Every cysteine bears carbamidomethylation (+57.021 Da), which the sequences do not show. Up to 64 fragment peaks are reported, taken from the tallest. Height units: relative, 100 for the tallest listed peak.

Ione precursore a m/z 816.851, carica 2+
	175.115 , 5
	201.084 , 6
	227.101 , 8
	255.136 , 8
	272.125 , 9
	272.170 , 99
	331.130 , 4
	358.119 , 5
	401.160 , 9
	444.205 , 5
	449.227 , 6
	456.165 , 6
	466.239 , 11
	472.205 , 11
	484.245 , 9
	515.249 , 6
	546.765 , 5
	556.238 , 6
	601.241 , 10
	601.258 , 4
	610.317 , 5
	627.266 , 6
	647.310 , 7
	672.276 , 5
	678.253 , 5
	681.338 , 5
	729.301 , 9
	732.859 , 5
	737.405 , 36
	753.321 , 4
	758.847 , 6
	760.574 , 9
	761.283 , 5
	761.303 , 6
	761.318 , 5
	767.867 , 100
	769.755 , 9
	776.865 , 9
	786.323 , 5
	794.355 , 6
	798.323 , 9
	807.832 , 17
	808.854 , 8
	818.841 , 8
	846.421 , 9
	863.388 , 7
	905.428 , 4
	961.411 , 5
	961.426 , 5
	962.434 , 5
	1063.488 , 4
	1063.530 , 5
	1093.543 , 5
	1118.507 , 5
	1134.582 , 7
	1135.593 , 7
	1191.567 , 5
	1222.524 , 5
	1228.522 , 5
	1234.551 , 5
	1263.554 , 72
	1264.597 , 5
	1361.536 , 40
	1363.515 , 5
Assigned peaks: [(767.867, "parent-H3PO4^2"), (272.170, "y2"), (1263.554, "b13-H3PO4"), (1361.536, "b13"), (737.405, "y6"), (807.832, "parent-H2O^2"), (466.239, "y4-H2O"), (472.205, "b5"), (601.241, "b6"), (729.301, "b8"), (401.160, "b4"), (484.245, "y4"), (272.125, "b3"), (798.323, "b9-H3PO4"), (1134.582, "y11-H3PO4"), (1135.593, "y11-H3PO4 iso1"), (201.084, "b2"), (175.115, "y1"), (962.434, "y8 iso1"), (672.276, "b7"), (961.426, "y8"), (1228.522, "b12-H2O"), (444.205, "a5"), (1063.530, "y10-H3PO4")]
Best hit: AEAEAEAGS[Phospho]PRPDPR (prob. 99%)
PTMs: phosphorylation on S9 | Formula: C63H102N21O28P | Monoisotopic mass: 1631.6941 Da | Intensity explained: 68% | Bonds covered: 11 of 14 | Order not shown by the fragments: A1-E2, P10-R11, P12-D13

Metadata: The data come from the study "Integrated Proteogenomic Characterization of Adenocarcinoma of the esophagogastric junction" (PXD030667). The sample originates from Homo sapiens. Digest: trypsin. What were the spectra measured on? autoflex.